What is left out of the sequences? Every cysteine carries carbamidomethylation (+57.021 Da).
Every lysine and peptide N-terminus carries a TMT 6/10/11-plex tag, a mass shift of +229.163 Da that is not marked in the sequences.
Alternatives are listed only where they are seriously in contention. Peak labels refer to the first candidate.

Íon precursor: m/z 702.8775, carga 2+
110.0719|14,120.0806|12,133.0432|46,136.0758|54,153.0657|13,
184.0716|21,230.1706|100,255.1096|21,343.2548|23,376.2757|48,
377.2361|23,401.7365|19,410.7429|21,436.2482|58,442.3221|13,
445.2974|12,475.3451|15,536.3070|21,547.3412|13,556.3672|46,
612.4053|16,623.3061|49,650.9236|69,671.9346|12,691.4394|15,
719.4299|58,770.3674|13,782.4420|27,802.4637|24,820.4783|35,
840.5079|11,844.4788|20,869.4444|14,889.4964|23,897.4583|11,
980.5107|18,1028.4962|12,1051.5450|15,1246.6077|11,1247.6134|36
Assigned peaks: 376.2757 y1; 536.3070 y2; 782.4420 y4; 897.4583 y5; 1028.4962 y6; 377.2361 b1; 623.3061 b3; 770.3674 b4; 869.4444 b5; 120.0806 imm F; 133.0432 imm C(cam); 230.1706 whole tag
Potential peptides:
- FMDFVCK [0.99]
Modified residues: only the fixed ones; Molecular formula: C59[13C]8H103N11[15N]2O15S2; Monoisotopic mass: 1403.7347 Da; Precursor error: +4.1 ppm; Share of listed intensity explained: 35%; Bonds covered: 6 of 6; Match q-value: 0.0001; From protein: Sortilin-related receptor (Sorl1, P0DSP1); Residues: 1278-1284; Protein's organism: Rattus norvegicus; Residues the ladder does not order: none

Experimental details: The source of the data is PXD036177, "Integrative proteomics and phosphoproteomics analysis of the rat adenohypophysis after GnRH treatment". The specimen is from Rattus norvegicus. Sample conditions: material: adenohypophysis; multiplexed conditions: negative control and GnRH (gonadorelin) treated. Proteins were cut into peptides with trypsin. Mass spectrometer: Q Exactive HF. Fragmentation method: HCD.